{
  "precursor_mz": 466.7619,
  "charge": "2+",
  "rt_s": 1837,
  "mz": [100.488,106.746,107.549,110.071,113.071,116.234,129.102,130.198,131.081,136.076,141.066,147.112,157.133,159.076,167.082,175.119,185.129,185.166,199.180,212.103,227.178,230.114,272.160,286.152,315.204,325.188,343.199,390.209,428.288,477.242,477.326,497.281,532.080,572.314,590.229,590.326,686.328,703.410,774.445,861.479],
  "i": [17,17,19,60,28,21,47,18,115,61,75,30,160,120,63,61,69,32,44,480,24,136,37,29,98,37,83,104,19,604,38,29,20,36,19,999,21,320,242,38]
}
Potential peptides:
* ASALLSSQR: 75%
* ASAILSSQR: 25%
Fragment annotation for the leading candidate:
131.081 a2
141.066 b2-H2O
157.133 AL-CO internal
159.076 b2
175.119 y1
185.129 AL internal
199.180 LL-CO internal
212.103 b3-H2O
227.178 LL internal
230.114 b3
272.160 SAL internal
286.152 y2-NH3
315.204 a4
325.188 b4-H2O
343.199 b4
390.209 y3
477.242 y4
572.314 y5-H2O
590.326 y5
703.410 y6
774.445 y7
861.479 y8

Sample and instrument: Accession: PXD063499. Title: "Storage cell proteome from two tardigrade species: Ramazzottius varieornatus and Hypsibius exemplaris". Species listed for the study: Ramazzottius varieornatus and Hypsibius exemplaris. Sample conditions: material: storage cells; treatment: starved 48 h. Enzymatic digestion was performed using trypsin. Spectra from Orbitrap Exploris 480, fragmentation method HCD.